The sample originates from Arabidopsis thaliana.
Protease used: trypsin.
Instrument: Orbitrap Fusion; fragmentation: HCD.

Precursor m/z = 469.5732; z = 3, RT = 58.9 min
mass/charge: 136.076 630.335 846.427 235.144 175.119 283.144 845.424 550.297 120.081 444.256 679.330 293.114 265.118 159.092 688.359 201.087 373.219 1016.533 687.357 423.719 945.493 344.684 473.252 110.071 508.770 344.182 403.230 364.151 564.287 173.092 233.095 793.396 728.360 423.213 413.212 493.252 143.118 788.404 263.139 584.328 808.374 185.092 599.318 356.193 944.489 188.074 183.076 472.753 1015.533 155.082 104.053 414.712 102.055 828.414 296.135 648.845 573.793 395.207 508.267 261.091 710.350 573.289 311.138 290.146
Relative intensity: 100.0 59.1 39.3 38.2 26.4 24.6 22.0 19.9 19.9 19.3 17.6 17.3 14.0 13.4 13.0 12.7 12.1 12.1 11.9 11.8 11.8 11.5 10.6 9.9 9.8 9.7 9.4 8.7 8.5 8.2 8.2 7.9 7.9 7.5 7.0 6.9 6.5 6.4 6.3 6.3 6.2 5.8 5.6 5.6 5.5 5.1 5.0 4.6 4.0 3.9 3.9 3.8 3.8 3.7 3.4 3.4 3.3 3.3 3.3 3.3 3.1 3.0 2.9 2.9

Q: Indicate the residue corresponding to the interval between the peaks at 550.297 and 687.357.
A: The gap equals 137.060 and corresponds to histidine (H), which has a residue mass of 137.059.

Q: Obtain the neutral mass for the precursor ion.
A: 1405.698 Da, where the mass equals 3 times (m/z − 1.00728).

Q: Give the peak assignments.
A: {"175.119": "y1 +R", "290.146": "y2 +D", "403.230": "y3 +L", "550.297": "y4 +F", "687.357": "y5 +H", "344.182": "y5^2", "788.404": "y6 +T", "845.424": "y7 +G", "423.213": "y7^2", "944.489": "y8 +V", "472.753": "y8^2", "1015.533": "y9 +A", "508.267": "y9^2", "263.139": "b2 +VY", "235.144": "a2", "173.092": "internal EA-28", "183.076": "internal EA-18", "201.087": "internal EA", "265.118": "internal YE-28", "293.114": "internal YE", "296.135": "internal GTH", "364.151": "internal YEA", "102.055": "imm E", "110.071": "imm H", "120.081": "imm F", "136.076": "imm Y"}

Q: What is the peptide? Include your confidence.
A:
- VYEAVGTHFLDR (99%)